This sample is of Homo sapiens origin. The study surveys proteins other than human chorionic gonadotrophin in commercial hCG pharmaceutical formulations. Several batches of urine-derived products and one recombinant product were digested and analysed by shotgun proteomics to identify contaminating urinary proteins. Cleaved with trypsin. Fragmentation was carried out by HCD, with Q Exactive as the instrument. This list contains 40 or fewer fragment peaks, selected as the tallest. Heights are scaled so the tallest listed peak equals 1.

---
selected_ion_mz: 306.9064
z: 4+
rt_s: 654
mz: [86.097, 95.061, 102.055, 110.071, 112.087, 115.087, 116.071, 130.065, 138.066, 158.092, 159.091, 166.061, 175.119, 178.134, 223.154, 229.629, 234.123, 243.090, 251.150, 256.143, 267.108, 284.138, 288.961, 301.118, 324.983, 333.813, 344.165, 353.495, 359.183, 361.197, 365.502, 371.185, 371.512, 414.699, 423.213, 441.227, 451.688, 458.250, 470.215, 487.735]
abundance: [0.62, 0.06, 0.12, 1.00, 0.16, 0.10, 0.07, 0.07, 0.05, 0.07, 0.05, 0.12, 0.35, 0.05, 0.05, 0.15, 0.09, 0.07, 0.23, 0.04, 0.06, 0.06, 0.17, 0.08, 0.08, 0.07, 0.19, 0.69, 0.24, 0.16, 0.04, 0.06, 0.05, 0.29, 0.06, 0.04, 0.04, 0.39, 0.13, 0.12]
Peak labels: {"175.119": "y1 +R", "361.197": "y2 +W", "458.250": "y3 +P", "229.629": "y3++", "359.183": "y5++ +CR", "423.213": "y6++ +Q", "487.735": "y7++ +E", "251.150": "b2 +LH", "158.092": "y1-NH3", "441.227": "y3-NH3", "414.699": "y6-NH3++", "223.154": "a2", "256.143": "int(PW-CO)", "267.108": "int(HE)", "284.138": "int(PW)", "86.097": "imm(L/I)", "102.055": "imm(E)", "110.071": "imm(H)", "112.087": "imm(R-NH3)", "159.091": "imm(W)"}
Best hit: LHEQCRPWR, 99%
Mods: none
Molecular formula: C53H81N19O13S
Theoretical neutral mass: 1223.5982 Da
Intensity explained: 65%
Backbone bonds with an ion: 6 of 8
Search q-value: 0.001
Measured neutral mass: 1223.596 Da
Residues whose order the peaks leave open: L1-H2, C5-R6